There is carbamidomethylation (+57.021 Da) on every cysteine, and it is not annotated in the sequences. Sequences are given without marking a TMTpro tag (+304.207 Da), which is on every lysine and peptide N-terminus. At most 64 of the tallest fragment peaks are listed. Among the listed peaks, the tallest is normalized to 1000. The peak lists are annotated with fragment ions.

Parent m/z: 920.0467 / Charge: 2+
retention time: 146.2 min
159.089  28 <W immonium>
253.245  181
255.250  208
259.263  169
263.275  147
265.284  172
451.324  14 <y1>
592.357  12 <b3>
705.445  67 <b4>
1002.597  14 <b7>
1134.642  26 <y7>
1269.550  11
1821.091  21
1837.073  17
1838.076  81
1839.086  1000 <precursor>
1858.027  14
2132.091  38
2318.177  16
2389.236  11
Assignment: SSLLPSLEAWK
Estimated confidence: very likely
Close rivals: nothing close
Mass error: -0.6 ppm
Cleavages seen: 4 of 10
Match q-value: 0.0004
Precursor neutral mass: 1838.079 Da
Cleavage: one end was not made by the enzyme

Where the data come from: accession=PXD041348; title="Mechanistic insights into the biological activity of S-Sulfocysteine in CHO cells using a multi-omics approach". This one is from Cricetulus griseus. Recorded for this sample: run type: fraction series; strain: CHO-K1 GS; material: cells; extract: tryptic peptides, high pH reversed-phase fraction; fraction: fraction 4. Protein cleavage by trypsin. Acquisition was done on timsTOF Pro.